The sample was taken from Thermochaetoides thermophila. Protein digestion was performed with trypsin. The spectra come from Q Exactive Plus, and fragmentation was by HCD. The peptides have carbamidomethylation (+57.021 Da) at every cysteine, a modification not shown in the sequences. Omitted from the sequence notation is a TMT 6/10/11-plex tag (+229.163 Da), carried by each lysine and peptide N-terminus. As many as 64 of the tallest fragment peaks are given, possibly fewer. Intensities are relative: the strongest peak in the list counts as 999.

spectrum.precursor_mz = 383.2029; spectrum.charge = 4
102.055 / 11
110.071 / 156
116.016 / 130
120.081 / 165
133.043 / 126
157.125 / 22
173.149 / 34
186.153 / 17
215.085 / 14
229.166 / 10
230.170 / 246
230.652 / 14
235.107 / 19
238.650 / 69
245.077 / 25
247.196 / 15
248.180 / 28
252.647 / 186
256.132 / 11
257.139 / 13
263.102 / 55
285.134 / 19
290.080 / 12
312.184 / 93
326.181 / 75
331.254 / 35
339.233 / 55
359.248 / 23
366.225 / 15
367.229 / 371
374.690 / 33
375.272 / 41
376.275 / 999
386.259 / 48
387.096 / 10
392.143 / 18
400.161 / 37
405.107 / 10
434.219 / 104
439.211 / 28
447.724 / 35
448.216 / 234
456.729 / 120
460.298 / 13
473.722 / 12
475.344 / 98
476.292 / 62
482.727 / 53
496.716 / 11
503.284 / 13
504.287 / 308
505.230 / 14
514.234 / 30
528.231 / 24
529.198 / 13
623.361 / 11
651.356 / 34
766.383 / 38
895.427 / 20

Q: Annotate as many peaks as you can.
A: 376.275 y1+ +K, 475.344 y2+ +V, 367.229 b1+ +H, 504.287 b2+ +H, 252.647 b2++, 651.356 b3+ +F, 326.181 b3++, 766.383 b4+ +D, 256.132 b4+++, 895.427 b5+ +E, 448.216 b5++, 528.231 b6++ +C, 359.248 y1-NH3+, 374.690 b4-H2O++, 439.211 b5-H2O++, 339.233 a1+, 476.292 a2+, 623.361 a3+, 235.107 internal FD-CO, 245.077 internal DE, 257.139 internal HF-CO, 263.102 internal FD, 285.134 internal HF, 290.080 internal EC, 387.096 internal DEC-H2O, 392.143 internal FDE, 400.161 internal HFD, 405.107 internal DEC, 102.055 imm E, 110.071 imm H, 120.081 imm F, 133.043 imm C(cam), 230.170 cleaved tag

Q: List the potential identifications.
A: HHFDECVK 99%

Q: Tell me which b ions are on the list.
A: b1, b2, b3, b4, b5 and b6.

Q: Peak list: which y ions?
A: y1 and y2.

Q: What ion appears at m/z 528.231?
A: m/z 528.231 is labelled b6++, which refers to the first 6 residues (HHFDEC), charge 2+.